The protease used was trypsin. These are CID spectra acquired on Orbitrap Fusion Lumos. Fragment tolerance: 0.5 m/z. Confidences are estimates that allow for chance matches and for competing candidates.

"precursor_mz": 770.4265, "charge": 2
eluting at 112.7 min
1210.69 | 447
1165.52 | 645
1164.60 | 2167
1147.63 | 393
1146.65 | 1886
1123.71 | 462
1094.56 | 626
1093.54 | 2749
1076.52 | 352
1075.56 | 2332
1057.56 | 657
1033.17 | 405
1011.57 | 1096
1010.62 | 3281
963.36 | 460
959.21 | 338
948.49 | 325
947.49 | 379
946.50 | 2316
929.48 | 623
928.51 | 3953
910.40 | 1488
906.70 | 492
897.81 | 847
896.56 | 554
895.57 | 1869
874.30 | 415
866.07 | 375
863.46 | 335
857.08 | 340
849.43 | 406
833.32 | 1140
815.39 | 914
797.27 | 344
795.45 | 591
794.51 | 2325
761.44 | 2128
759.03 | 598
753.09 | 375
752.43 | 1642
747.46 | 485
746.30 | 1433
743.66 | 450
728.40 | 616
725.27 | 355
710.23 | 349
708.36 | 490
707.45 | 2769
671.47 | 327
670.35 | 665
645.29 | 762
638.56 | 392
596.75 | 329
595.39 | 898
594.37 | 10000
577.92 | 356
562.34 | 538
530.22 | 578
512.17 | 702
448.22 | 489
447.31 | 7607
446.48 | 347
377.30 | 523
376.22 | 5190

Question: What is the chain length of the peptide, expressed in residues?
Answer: It has 12 residues.

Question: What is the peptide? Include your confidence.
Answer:
1. SLESLDTSLFAK(tmt)	99%

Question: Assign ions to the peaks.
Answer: 376.22 is y1, 447.31 is y2, 594.37 is y3, 707.45 is y4, 794.51 is y5, 895.57 is y6, 1010.62 is y7, 1123.71 is y8, 562.34 is y8^2, 1210.69 is y9, 670.35 is y10^2, 530.22 is b5, 645.29 is b6, 746.30 is b7, 833.32 is b8, 946.50 is b9, 1093.54 is b10, 1164.60 is b11, 512.17 is b5-H2O, 728.40 is b7-H2O, 815.39 is b8-H2O, 928.51 is b9-H2O, 1075.56 is b10-H2O, 1146.65 is b11-H2O, 761.44 is precursor-H2O^2, 377.30 is y1+i, 448.22 is y2+i, 595.39 is y3+i, 708.36 is y4+i, 747.46 is b7+i, 795.45 is y5+i, 896.56 is y6+i, 929.48 is b9-H2O+i, 947.49 is b9+i, 1011.57 is y7+i, 1076.52 is b10-H2O+i, 1094.56 is b10+i, 1147.63 is b11-H2O+i, 1165.52 is b11+i

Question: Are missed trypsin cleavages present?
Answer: There are none.

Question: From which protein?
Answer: Splicing factor 3A subunit 3 (SF3A3, Q12874), residues 292 to 303.

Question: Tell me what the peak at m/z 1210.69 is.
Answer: It is y9 at m/z 1210.69: the last 9 residues (SLDTSLFAK), charge 1+.